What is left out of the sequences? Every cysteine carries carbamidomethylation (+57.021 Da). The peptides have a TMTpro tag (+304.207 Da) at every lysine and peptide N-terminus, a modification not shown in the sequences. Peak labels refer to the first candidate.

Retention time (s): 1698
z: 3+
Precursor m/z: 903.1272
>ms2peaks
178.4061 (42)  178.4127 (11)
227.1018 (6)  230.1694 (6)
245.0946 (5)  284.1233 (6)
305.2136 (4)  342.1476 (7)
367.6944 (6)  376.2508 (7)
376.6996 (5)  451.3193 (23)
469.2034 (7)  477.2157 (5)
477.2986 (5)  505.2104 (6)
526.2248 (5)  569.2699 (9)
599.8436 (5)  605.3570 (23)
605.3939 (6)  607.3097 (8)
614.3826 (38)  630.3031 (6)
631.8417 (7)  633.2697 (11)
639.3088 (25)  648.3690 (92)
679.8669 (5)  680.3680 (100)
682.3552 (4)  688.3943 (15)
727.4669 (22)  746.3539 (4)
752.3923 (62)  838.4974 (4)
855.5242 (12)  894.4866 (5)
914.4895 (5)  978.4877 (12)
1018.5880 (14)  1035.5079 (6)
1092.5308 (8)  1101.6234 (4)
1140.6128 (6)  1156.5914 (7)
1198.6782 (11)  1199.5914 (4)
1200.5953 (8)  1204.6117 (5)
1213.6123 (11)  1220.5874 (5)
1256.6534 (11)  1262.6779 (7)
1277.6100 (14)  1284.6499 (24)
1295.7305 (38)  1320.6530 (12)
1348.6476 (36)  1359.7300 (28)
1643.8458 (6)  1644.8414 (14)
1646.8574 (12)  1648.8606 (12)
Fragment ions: y1 = 451.3193, y2 = 614.3826, y3 = 727.4669, y4 = 855.5242, y5 = 1018.5880, y7 = 1262.6779, y7 2+ = 631.8417, y8 = 1359.7300, y8 2+ = 680.3680, b1 = 376.2508, b2 = 477.2986, b3 = 605.3570, b4 = 752.3923, b6 = 978.4877, b7 = 1035.5079, b8 = 1092.5308, b9 = 1220.5874, b10 = 1277.6100, b11 = 1348.6476, y4-NH3 = 838.4974, y6-CH4SO = 1101.6234, y7-CH4SO = 1198.6782, y7-CH4SO 2+ = 599.8436, y8-CH4SO = 1295.7305, y8-CH4SO 2+ = 648.3690, b4-CH4SO = 688.3943, b6-CH4SO = 914.4895, b9-CH4SO = 1156.5914, b10-CH4SO = 1213.6123, b11-CH4SO = 1284.6499, a11 = 1320.6530, internal-PE = 227.1018, internal-M[+15.9949]P = 245.0946, internal-PEG = 284.1233, internal-PPM[+15.9949] = 342.1476, internal-PEGGQ = 469.2034, internal-PPM[+15.9949]Y = 505.2104, internal-PEGGQG = 526.2248, internal-PPM[+15.9949]YQ = 633.2697, internal-PPM[+15.9949]YQL = 746.3539, whole tag = 305.2136
First choice: ATQM[+15.9949]PEGGQGAPPM[+15.9949]YQLYK [very high, 99%]
Modified residues: oxidation on M4 and oxidation on M14
Formula: C107[13C]14H189N25[15N]4O36S2
Matched intensity: 76%
Bond coverage: 16 of 18
From protein: DNA-dependent protein kinase catalytic subunit (PRKDC, P78527)
Position in protein: 945-963
Measured neutral mass: 2706.360 Da
Order not shown by the fragments: P5-E6, P13-M14

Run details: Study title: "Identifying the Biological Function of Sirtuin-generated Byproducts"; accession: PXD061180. The sample was sourced from Homo sapiens. Experimental condition: strain: HCT116; material: cell lysate; extract: soluble fraction after 48-58 °C heat gradient; multiplexed treatments: water control, O-acetyl-ADP-ribose, ADP-ribose, nicotinamide, NAD, AMP (1 mM each). Digestion protease: trypsin. MS instrument: Orbitrap Fusion Lumos | fragmentation: HCD.